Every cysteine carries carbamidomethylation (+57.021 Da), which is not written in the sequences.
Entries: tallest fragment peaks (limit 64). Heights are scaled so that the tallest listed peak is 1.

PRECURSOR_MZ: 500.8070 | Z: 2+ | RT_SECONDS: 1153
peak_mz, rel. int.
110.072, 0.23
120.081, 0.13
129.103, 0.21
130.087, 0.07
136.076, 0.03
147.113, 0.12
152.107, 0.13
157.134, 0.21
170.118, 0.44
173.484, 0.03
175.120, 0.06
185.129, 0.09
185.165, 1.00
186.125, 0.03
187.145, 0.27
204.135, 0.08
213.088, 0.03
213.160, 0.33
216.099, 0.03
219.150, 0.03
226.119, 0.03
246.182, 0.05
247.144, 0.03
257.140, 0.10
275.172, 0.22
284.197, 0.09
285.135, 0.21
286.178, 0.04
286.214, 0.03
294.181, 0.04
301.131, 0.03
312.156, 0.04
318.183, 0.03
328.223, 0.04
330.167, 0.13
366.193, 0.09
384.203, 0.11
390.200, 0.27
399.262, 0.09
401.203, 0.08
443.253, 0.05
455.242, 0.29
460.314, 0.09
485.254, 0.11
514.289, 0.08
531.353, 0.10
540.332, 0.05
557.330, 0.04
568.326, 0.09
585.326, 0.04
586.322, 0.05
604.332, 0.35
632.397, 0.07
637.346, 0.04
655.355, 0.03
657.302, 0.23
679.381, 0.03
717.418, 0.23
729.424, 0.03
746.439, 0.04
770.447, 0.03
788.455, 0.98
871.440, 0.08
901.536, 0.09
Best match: VLALQDK(hib)K (highly likely)
Modifications: hydroxyisobutyrylation on K7; Chemical formula: C45H81N11O14; Calculated monoisotopic mass: 999.5964 Da; Mass error: +3.0 ppm; Share of listed intensity explained: 42%; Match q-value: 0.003; Precursor neutral mass: 999.599 Da; Order taken from the database: Q5-K7
Peaks accounted for: 147.113 [y1] | 604.332 [y4] | 717.418 [y5] | 788.455 [y6] | 901.536 [y7] | 213.160 [b2] | 284.197 [b3] | 129.103 [y1-18] | 130.087 [y1-17] | 586.322 [y4-18] | 770.447 [y6-18] | 185.165 [a2]

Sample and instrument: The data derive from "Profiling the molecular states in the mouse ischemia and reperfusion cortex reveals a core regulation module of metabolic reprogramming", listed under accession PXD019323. The sample was taken from Mus musculus. The study examines how lactate accumulating during the ischemia stage of ischemic stroke affects brain injury through protein lysine lactylation. Label-free proteome and lactylproteome profiling compared mouse ischemic cortex from sham mice, mice after 6 h ischemia, and mice after 1.5 h ischemia plus 24 h reperfusion, with three replicates per group. The peptides result from digestion with trypsin. Tandem mass spectra were obtained on Q Exactive Plus by means of HCD fragmentation.